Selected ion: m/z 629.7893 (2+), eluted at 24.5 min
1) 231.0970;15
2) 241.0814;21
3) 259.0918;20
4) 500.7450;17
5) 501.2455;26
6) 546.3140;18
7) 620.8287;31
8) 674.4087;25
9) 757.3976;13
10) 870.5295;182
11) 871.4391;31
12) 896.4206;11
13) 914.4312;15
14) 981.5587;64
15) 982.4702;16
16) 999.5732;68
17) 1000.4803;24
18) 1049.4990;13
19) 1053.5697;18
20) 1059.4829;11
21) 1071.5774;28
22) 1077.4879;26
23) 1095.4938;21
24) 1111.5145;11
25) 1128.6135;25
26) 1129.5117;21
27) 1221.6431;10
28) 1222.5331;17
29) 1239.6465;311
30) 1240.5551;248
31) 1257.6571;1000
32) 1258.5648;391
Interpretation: EEENQKRYY
Estimated confidence: fairly high, 90%
Competing matches: none found
Formula: C54H79N15O20
Calculated monoisotopic mass: 1257.5626 Da
Precursor mass error: +1.2 ppm
Share of listed intensity explained: 24%
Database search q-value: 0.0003
Protein's organism: Homo sapiens
Fragment annotation: 231.0970 a2, 241.0814 b2-H2O, 259.0918 b2, 500.7450 y7++, 501.2455 y3, 757.3976 y5, 871.4391 y6, 896.4206 b7-H2O, 914.4312 b7, 982.4702 y7-H2O, 1000.4803 y7, 1049.4990 a8, 1059.4829 b8-H2O, 1077.4879 b8, 1111.5145 y8-H2O, 1258.5648 precursor
Probable co-eluting peptide: EEEPVKKRGW (2+, m/z 629.33): 546.3140 y4, 674.4087 y5, 870.5295 y7, 999.5732 y8, 1053.5697 b9, 1128.6135 y9

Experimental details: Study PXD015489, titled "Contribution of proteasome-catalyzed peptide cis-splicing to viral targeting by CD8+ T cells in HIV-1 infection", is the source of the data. Sample species: Homo sapiens. Sample preparation did not include digestion with a protease. Recorded on Orbitrap Fusion Lumos.